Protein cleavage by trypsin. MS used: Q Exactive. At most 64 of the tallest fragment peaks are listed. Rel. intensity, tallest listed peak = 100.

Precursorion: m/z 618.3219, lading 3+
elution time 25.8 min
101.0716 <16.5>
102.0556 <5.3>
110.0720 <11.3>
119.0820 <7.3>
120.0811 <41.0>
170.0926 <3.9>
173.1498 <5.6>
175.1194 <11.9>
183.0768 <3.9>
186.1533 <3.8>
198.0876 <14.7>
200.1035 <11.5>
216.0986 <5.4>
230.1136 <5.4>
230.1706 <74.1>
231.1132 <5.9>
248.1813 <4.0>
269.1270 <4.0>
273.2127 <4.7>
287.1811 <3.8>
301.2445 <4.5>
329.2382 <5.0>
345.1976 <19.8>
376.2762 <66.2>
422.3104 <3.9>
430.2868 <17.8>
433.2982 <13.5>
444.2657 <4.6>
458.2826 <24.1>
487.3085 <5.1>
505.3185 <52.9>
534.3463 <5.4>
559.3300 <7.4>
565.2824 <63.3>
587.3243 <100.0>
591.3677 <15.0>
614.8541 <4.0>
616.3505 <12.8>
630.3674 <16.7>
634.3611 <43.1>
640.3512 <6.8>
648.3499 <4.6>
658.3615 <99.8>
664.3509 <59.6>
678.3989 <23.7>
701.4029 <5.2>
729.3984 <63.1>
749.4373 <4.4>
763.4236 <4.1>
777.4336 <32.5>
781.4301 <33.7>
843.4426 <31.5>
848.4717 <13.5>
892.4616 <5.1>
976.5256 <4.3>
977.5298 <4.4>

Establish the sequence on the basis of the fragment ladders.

The precursor has m/z 618.3219 and charge 3+, which gives a neutral mass of 1851.944 Da.

The y series is read from the C-terminus and starts from water plus a proton (19.018):
y1 376.2762: +357.2584 = K(+229.16)
y2 505.3185: +129.0423 = E
y3 634.3611: +129.0426 = E
y4 781.4301: +147.0690 = F
Gap between the last y ion and the whole peptide (MH+): 1071.52 = a gap, not read here

b ladder, starting at 1.007 for a proton, read from the N-terminus:
b1 345.1976: +344.1903 = D with the terminal +229.16
b2 458.2826: +113.0850 = L/I
b3 587.3243: +129.0417 = E
b4 658.3615: +71.0372 = A
b5 729.3984: +71.0369 = A
b6 843.4426: +114.0442 = N

From b 843.4426, y 781.4301 and the neutral mass: 229.09 = perhaps D + N (order unknown)

Together the steps give [TMT6plex]-DLEAAN{229.09}FEEK[TMT6plex], with each open stretch written as its mass. Leu and Ile weigh the same, so both are written L.

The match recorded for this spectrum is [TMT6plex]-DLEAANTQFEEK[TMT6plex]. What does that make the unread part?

The gap of 229.09 is TQ, calculated 229.106.
Whole peptide: calculated 1851.962 Da, measured 1851.944.

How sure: 90%
Fragment annotation:
y1 +K[TMT6plex]	376.2762
y2 +E	505.3185
y3 +E	634.3611
y4 +F	781.4301
b1 +[TMT6plex]-D	345.1976
b2 +L	458.2826
b3 +E	587.3243
b4 +A	658.3615
b5 +A	729.3984
b6 +N	843.4426
y2-H2O	487.3085
y3-H2O	616.3505
y4-H2O	763.4236
y5-NH3	892.4616
b4-H2O	640.3512
a2	430.2868
a3	559.3300
a4	630.3674
a5	701.4029
NT-H2O internal	198.0876
NT internal	216.0986
TQ internal	230.1136
imm(Q)	101.0716
imm(E)	102.0556
imm(F)	120.0811
intact tag	230.1706